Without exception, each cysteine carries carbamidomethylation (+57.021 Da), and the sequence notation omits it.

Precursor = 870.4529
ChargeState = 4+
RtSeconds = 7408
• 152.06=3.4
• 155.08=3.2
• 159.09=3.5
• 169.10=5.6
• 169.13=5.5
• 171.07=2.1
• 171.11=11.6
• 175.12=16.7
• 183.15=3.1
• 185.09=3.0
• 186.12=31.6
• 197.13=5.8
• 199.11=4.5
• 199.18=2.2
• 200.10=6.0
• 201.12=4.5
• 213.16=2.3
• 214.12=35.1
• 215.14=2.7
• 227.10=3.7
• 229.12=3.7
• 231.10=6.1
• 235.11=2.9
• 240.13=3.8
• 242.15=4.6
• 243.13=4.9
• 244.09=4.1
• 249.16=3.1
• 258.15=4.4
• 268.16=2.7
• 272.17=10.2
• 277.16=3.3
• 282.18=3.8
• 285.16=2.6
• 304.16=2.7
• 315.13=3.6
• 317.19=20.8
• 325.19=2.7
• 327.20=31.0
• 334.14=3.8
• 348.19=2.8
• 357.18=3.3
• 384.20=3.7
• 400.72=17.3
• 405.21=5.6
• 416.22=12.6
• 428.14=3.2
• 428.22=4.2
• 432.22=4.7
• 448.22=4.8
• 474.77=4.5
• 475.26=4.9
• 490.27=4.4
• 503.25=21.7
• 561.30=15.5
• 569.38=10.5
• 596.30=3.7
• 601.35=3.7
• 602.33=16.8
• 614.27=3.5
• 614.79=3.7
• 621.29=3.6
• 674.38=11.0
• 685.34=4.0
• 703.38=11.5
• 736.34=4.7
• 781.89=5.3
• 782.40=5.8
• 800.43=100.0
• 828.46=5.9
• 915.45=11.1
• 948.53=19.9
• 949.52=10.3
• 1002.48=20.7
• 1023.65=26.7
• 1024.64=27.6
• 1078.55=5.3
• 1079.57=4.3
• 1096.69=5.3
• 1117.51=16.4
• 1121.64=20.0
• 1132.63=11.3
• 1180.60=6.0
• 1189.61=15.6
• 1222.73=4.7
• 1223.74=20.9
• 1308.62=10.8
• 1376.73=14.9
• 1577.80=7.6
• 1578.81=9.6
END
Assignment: NVLYAIGNSGLPALRPVAQDLAQDSDPTVADAAR
Estimated probability: 90%
Mods: none | Formula: C150H244N44O51 | Monoisotopic mass: 3477.7852 Da | Cleavages seen: 15 of 33 | Protein match: Epoxyqueuosine reductase (queG, Q5LM00) | Neutral mass: 3477.782 Da | Residues the ladder does not order: N1-V2, G7-Q23
Assignments: int. PA at 169.10, int. PV-CO at 169.13, int. IG at 171.11, y1 at 175.12, a2 at 186.12, int. PV at 197.13, int. PT at 199.11, int. AQ at 200.10, int. TV at 201.12, int. VL at 213.16, b2 at 214.12, int. DL at 229.12, int. YA at 235.11, int. SGL-H2O at 240.13, int. AIG at 242.15, int. QD at 244.09, int. LY-CO at 249.16, int. SGL at 258.15, int. GLP at 268.16, int. LY at 277.16, int. LPA at 282.18, int. IGN at 285.16, int. AQD at 315.13, y3 at 317.19, b3 at 327.20, int. LYA at 348.19, int. QDL at 357.18, y8^2 at 400.72, int. YAIG at 405.21, y4 at 432.22, b4 at 490.27, y5 at 503.25, b5 at 561.30, y6 at 602.33, b6 at 674.38, y7 at 703.38, y8 at 800.43, y9 at 915.45, y10 at 1002.48, y11 at 1117.51, y23-NH3^2 at 1180.60

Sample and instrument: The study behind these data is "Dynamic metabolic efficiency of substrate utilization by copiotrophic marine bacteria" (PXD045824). Species listed for the study: Alteromonas macleodii and Ruegeria pomeroyi DSS-3. Recorded for this sample: strain: DSS-3; material: cells; medium: acetate. For digestion, trypsin was used. Spectrometer: Orbitrap Fusion.